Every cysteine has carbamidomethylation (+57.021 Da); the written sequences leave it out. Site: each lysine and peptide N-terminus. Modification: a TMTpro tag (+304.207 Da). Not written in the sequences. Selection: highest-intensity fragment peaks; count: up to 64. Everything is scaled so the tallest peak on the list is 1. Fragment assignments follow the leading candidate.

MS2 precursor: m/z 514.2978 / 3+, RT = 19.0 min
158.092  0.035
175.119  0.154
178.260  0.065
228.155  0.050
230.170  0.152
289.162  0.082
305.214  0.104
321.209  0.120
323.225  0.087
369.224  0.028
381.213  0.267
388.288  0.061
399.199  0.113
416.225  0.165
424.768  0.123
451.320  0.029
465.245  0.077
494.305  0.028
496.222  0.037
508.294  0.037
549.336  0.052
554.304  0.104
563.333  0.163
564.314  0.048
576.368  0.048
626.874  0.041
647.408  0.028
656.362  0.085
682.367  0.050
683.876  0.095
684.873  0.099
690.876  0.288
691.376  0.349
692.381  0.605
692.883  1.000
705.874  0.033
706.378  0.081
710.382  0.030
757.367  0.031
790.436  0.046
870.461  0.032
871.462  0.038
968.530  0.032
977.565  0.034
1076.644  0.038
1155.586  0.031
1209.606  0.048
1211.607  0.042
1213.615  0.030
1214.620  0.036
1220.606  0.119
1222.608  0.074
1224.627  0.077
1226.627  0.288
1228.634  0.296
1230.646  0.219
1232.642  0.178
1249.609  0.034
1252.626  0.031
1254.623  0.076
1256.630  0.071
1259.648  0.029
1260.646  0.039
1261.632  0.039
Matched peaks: 158.092 (y1-NH3), 175.119 (y1), 305.214 (intact tag), 399.199 (y4-NH3), 416.225 (y4), 424.768 (y5(2+)), 465.245 (b1), 508.294 (prec-H2O(3+)), 563.333 (b4(2+)), 564.314 (b2), 977.565 (y6), 1076.644 (y7)
Call: CVEKPGSR (near certain)
PTMs: only the fixed ones
Molecular formula: C53[13C]14H115N15[15N]4O19S
Share of listed intensity explained: 16%
Source protein: Mitochondrial import inner membrane translocase subunit Tim8 B (Timm8b, P62077)
Position in protein: 40-47

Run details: The sample was prepared from Mus musculus. Conditions of this sample: material: heart. Proteins were proteolysed with trypsin. The measurements used Orbitrap Fusion Lumos as the mass spectrometer and HCD for fragmentation.